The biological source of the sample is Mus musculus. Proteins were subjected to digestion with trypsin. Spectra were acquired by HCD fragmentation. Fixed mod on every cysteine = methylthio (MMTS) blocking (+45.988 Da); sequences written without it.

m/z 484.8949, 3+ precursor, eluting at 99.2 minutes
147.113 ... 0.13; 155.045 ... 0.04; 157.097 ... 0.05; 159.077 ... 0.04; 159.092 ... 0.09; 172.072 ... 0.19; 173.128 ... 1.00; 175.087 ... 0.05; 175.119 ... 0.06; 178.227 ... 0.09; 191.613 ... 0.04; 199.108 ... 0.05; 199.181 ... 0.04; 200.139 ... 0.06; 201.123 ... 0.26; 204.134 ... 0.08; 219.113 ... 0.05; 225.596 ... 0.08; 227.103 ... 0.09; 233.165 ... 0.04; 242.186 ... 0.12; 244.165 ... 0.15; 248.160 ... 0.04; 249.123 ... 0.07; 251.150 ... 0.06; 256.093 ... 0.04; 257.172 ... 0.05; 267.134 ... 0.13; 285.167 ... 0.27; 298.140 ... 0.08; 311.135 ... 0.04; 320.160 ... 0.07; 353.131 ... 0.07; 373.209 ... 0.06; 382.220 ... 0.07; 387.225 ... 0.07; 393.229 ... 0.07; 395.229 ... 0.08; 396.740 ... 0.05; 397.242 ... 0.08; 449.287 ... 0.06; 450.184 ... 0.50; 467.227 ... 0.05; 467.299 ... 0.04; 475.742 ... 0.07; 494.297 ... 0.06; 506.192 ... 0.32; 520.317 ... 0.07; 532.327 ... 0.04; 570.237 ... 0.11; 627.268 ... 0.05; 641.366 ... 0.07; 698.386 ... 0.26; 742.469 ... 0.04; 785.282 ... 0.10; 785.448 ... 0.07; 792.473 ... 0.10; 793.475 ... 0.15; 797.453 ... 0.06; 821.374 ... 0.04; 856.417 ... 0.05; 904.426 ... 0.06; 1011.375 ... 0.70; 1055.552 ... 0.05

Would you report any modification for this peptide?
No.

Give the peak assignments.
147.113 is y1+; 173.128 is a2+; 199.108 is PE-CO internal; 201.123 is b2+; 204.134 is y2+; 225.596 is y4++; 227.103 is PE internal; 242.186 is IK internal; 353.131 is y3+; 450.184 is y4+; 506.192 is y9++; 570.237 is y10++; 785.282 is y7+; 904.426 is b8+; 1011.375 is y9+

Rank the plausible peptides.
TVIKPESCVPCGK (prob. 0.99)

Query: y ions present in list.
y1, y2, y3, y4, y7, y9 and y10.

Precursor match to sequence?
-1.1 ppm, based on a calculated m/z of 484.8954.

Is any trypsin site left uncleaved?
Count: 0.

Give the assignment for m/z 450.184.
Identity of m/z 450.184: y4+ - the last 4 residues (PCGK), charge 1+.